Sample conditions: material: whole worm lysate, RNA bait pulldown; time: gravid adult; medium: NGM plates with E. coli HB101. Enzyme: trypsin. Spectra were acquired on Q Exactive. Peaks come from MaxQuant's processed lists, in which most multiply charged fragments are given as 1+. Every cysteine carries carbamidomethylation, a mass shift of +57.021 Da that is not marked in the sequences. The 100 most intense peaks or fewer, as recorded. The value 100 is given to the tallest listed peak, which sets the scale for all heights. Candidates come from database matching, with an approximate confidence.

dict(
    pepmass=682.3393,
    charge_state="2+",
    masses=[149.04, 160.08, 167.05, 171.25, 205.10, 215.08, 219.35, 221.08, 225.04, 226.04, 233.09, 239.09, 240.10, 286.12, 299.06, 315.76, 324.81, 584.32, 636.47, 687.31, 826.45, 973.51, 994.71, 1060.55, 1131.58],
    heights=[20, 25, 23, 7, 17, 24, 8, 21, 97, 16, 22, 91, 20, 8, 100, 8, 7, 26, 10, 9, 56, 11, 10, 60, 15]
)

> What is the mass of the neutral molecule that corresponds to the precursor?
1362.664 Da, calculated as (m/z − 1.00728) × 2.

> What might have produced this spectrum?
MTASFLEYVFR
Estimated confidence: 99%

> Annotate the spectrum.
584.32 [y4], 826.45 [y6], 973.51 [y7], 1060.55 [y8], 1131.58 [y9], 233.09 [b2], 215.08 [b2-H2O], 286.12 [b3-H2O], 205.10 [a2]

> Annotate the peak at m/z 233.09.
The peak at m/z 233.09 is the ion b2, which here means the first 2 residues (MT), charge 1+.

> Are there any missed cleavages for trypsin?
The peptide contains none.

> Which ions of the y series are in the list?
y4, y6, y7, y8 and y9.

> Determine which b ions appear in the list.
b2.